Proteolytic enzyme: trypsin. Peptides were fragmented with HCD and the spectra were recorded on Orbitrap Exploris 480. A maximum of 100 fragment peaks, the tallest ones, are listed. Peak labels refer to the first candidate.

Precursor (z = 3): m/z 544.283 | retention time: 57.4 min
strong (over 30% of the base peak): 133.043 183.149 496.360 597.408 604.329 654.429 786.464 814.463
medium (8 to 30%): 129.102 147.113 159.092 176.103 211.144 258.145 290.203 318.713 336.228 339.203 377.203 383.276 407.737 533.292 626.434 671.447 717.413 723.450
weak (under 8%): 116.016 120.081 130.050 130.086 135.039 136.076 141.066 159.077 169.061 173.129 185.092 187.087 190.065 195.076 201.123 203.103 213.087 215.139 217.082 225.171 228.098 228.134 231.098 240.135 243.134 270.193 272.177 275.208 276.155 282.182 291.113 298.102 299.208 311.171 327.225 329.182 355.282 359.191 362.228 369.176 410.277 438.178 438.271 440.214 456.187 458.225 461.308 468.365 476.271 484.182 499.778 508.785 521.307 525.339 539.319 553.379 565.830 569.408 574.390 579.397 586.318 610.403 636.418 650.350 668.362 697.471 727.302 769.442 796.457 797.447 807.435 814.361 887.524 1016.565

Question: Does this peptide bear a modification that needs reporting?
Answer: None to report.

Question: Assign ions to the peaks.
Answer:
- y1, 147.113
- y2, 275.208
- y4, 461.308
- y5, 574.390
- y6, 671.447
- y6++, 336.228
- y7, 786.464
- y8, 887.524
- y9, 1016.565
- y9++, 508.785
- y1-H2O, 129.102
- y1-NH3, 130.086
- y6-NH3, 654.429
- y6-H2O++, 327.225
- y7-NH3, 769.442
- y9-H2O++, 499.778
- b2-H2O, 169.061
- b3-H2O, 298.102
- b4-H2O, 484.182
- a2, 159.077
- int. PLSVK, 525.339
- imm W, 159.092

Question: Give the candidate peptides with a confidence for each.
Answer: EGEWIETDPLSVKK
How sure: 99%
Apparently also in the isolation window: RILITGC[+57.0215]PLAGVTEK [z=3] - b2 270.193, y2 276.155, y3 377.203, b3 383.276, y4 476.271, b4 496.360, y5 533.292, b5 597.408, y6 604.329, y7 717.413, b7 814.463